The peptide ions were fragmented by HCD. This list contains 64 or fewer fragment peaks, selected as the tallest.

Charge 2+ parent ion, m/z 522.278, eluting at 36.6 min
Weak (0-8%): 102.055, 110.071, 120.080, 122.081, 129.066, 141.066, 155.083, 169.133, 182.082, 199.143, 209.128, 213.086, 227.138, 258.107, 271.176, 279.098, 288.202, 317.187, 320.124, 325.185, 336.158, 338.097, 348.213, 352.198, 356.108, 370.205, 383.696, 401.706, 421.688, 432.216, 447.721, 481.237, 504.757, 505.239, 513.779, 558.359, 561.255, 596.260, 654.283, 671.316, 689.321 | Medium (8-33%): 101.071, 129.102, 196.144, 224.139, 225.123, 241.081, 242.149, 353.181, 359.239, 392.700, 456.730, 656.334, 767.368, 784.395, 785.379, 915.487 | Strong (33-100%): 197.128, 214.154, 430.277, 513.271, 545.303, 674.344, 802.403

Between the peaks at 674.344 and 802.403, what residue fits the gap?
Observed 128.059, residue mass 128.059, matched to glutamine (Q).

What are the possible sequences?
QLQEDAARL
Certainty: confident, 99%
Also possible: none

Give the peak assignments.
101.07 [a1], 102.06 [immonium E], 214.15 [a2], 224.14 [b2-H2O], 225.12 [b2-NH3], 242.15 [b2], 258.11 [QE internal], 271.18 [y2-NH3], 288.20 [y2], 352.20 [b3-H2O], 353.18 [b3-NH3], 359.24 [y3], 370.21 [b3], 392.70 [y7-H2O^2+], 401.71 [y7^2+], 430.28 [y4], 447.72 [b8-H2O^2+], 456.73 [b8^2+], 481.24 [b4-H2O], 513.27 [precursor-H2O^2+], 545.30 [y5], 596.26 [b5-H2O], 656.33 [y6-H2O], 674.34 [y6], 784.40 [y7-H2O], 785.38 [y7-NH3], 802.40 [y7], 915.49 [y8]

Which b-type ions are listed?
b2, b3 and b8.

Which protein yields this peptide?
Spectrin beta chain, non-erythrocytic 1 (SPTBN1, Q01082), residues 1862 to 1870.

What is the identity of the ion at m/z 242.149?
The identity of the m/z 242.149 peak is b2: the first 2 residues (QL), charge 1+.

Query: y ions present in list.
y2, y3, y4, y5, y6, y7 and y8.